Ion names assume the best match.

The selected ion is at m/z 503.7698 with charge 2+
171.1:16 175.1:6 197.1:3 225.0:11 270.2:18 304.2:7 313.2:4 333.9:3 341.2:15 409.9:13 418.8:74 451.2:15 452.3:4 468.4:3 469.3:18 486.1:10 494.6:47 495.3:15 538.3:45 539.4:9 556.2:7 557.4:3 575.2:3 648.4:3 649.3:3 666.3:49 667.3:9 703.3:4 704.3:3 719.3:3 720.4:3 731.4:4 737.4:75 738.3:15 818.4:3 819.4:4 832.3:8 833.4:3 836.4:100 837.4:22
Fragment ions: 171.1 b_2; 175.1 y_1; 270.2 b_3; 304.2 y_2; 313.2 a_4; 333.9 y_5²⁺; 341.2 b_4; 418.8 y_7²⁺; 451.2 y_3; 468.4 y_8²⁺; 469.3 b_5; 494.6 parent-H2O²⁺; 538.3 y_4; 539.4 y_4 iso1; 556.2 b_6; 648.4 y_5-H2O; 666.3 y_5; 667.3 y_5 iso1; 703.3 b_7; 719.3 y_6-H2O; 737.4 y_6; 738.3 y_6 iso1; 818.4 y_7-H2O; 819.4 y_7-NH3; 832.3 b_8; 833.4 b_8 iso1; 836.4 y_7; 837.4 y_7 iso1
Best match: AVVAQSFER
Conf.: 0.99
Modifications: none
Formula: C44H71N13O14
Theoretical neutral mass: 1005.5243 Da
Error: +0.7 ppm
Intensity explained: 89%
Backbone bonds with an ion: 8 of 8
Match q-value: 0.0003
Neutral mass: 1005.525 Da
Order not fixed by the main ion series: none

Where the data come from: Digestion was done with trypsin. The mass spectrometer used was LTQ Orbitrap, with CID as the fragmentation method. Low-resolution MS/MS; allow 0.5 m/z on fragment masses.